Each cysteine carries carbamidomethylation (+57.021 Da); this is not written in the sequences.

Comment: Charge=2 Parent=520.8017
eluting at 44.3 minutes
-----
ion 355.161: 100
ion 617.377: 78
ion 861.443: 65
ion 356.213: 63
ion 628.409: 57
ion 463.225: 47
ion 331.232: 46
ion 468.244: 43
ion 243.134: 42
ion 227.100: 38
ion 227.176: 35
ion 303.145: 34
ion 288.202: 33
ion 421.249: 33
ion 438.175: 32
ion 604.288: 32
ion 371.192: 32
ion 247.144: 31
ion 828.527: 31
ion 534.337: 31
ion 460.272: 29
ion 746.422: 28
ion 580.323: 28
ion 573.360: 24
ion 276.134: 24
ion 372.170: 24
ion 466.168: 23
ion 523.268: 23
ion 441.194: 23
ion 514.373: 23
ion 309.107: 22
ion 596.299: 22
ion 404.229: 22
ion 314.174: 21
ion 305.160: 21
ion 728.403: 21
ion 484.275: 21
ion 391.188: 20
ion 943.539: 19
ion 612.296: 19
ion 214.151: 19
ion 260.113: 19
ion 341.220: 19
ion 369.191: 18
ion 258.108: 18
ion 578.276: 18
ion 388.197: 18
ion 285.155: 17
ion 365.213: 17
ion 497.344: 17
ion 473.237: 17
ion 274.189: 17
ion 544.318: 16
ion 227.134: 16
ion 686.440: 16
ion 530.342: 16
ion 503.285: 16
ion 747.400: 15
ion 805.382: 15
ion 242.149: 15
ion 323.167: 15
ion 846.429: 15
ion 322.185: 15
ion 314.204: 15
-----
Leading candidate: PEQILELAK (prob. 99%)
Modified residues: none
Molecular formula: C47H81N11O15
Calculated mass: 1039.5914 Da
Explained intensity: 19%
Bonds covered: 6 of 8
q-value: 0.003
Precursor neutral mass: 1039.589 Da
Order taken from the database: L7-K9
Peaks accounted for: 331.232 [y(3)], 460.272 [y(4)], 573.360 [y(5)], 686.440 [y(6)], 943.539 [y(8)], 227.100 [b(2)], 355.161 [b(3)], 468.244 [b(4)], 314.204 [y(3)-NH3]

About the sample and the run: Taxon: Arabidopsis thaliana. Experimental condition: extract: IgG bead affinity purification, in-gel tryptic digest. The protease used was trypsin. Spectrometer: maXis.